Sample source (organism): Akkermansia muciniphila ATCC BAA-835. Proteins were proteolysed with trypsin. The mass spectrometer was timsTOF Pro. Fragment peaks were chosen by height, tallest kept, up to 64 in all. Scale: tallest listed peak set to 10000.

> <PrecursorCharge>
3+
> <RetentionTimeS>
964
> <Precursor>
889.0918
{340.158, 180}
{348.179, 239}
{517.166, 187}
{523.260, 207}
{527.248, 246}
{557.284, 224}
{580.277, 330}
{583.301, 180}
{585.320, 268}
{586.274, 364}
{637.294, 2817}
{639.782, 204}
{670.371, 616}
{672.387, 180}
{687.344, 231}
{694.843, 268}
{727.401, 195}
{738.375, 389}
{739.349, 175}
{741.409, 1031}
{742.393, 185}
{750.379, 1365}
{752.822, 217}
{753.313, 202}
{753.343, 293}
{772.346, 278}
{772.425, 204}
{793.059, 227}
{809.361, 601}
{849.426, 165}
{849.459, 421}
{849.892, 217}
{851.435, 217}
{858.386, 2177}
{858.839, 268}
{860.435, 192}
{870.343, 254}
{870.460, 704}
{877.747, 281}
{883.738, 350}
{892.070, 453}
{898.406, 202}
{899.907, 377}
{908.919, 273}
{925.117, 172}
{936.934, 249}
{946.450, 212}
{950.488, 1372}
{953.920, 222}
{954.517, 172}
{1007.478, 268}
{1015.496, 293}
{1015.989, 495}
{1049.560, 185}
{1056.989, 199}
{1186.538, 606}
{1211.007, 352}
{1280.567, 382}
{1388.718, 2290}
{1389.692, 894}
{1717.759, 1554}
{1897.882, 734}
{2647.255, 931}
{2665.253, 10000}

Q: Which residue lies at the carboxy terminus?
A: Lysine, written K.

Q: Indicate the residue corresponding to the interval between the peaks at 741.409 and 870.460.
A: The peaks are 129.051 apart, matching glutamate (E) with residue mass 129.043.

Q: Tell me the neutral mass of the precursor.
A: M = (m/z − 1.00728) × 3 = 2664.254 Da.

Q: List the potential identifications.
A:
  KVEEALAEC[Carbamidomethyl]C[Carbamidomethyl]SPQNVTVIGMTGSGK (0.99)

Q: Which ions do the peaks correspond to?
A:
348.179  y4+
580.277  y6+
637.294  y7+
750.379  y8+
849.459  y9+
950.488  y10+
1049.560  y11+
1388.718  y14+
738.375  y15++
898.406  y17++
557.284  b5+
670.371  b6+
741.409  b7+
870.460  b8+
858.386  b15++
908.919  b16++
953.920  y18-H2O++
899.907  b16-H2O++
1897.882  b17-H2O+
2665.253  prec+
340.158  internal-PQN

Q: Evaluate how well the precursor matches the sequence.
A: -0.8 ppm, based on a calculated m/z of 889.0925.

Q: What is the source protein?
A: Miro domain protein (Amuc_1762, B2UMM4), residues 38 to 62.